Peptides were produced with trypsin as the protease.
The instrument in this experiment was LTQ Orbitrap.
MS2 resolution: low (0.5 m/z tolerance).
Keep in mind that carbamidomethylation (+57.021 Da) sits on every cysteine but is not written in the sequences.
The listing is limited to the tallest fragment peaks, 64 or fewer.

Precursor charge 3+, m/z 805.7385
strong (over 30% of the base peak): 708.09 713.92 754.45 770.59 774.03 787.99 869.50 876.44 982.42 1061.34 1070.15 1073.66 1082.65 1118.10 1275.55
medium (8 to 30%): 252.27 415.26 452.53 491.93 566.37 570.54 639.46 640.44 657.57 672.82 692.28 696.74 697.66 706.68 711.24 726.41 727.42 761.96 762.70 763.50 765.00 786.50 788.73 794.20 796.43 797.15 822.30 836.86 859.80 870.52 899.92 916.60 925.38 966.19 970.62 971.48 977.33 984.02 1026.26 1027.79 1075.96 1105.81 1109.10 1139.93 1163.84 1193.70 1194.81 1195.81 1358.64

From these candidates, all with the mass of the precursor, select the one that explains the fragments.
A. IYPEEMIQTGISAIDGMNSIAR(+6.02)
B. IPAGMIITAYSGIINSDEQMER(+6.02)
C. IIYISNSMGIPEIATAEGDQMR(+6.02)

Candidate A.

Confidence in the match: confident
Assignments: 1070.15: y20(2+); 1118.10: b21(2+); 1073.66: b20-18(2+); 754.45: y7; 869.50: y8; 876.44: b7; 1082.65: b20(2+); 770.59: y15(2+); 982.42: y9 or b18(2+); 774.03: b14(2+); 1275.55: b11; 763.50: b6; 916.60: b17-18(2+); 452.53: y4; 1026.26: b19(2+); 566.37: y5; 706.68: y14(2+); 491.93: y9(2+); 252.27: y2; 925.38: b17(2+); 870.52: y8+i; 765.00: b14-18(2+); 1109.10: b21-18(2+)